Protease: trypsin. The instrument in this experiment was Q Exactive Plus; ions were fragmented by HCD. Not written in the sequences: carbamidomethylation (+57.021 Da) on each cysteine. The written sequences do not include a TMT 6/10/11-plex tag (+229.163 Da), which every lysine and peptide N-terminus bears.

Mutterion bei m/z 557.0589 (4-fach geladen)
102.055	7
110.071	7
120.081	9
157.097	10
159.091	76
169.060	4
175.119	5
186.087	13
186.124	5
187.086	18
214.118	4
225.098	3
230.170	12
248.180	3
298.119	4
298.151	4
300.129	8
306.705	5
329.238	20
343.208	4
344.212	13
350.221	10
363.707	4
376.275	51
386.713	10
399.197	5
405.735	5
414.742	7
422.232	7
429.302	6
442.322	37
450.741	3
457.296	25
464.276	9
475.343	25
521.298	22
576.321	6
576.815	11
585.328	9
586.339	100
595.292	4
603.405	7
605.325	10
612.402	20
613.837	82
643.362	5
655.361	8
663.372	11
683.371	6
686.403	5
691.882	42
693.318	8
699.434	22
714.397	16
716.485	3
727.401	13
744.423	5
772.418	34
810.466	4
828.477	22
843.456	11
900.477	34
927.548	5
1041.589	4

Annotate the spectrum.
mz,ion
102.06,Imm-E
110.07,Imm-H
157.10,GV internal
159.09,Imm-W
186.09,GQ internal
186.12,NV-28 internal
214.12,NV internal
225.10,SH internal
230.17,cleaved tag
300.13,GQN internal
306.71,y3^2+
344.21,b1
350.22,y4^2+
376.28,y1
399.20,VGQN internal
405.74,y5-18^2+
414.74,y5^2+
429.30,a2
457.30,b2
464.28,y6^2+
475.34,y2
521.30,y7^2+
576.32,y8-18^2+
576.82,y8-17^2+
585.33,y8^2+
586.34,b3
605.33,y9-17^2+
612.40,y3
613.84,y9^2+
663.37,y10^2+
683.37,y11-17^2+
691.88,y11^2+
699.43,y4
727.40,y12^2+
744.42,a4
772.42,b4
810.47,y5-18
828.48,y5
843.46,b5
900.48,b6
927.55,y6
1041.59,y7

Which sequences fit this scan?
NLEWAGVGQNVESHVK
Est. probability: 99%

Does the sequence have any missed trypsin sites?
No.

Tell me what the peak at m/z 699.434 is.
Peak m/z 699.434 -> y4: the last 4 residues (SHVK), charge 1+.

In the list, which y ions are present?
y1, y2, y3, y4, y5, y6, y7, y8, y9, y10, y11 and y12.

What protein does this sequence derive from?
tRNA (adenine(58)-N(1))-methyltransferase TrmI (DQK91_10115, A0A6P1ZGX2), residues 140 to 155.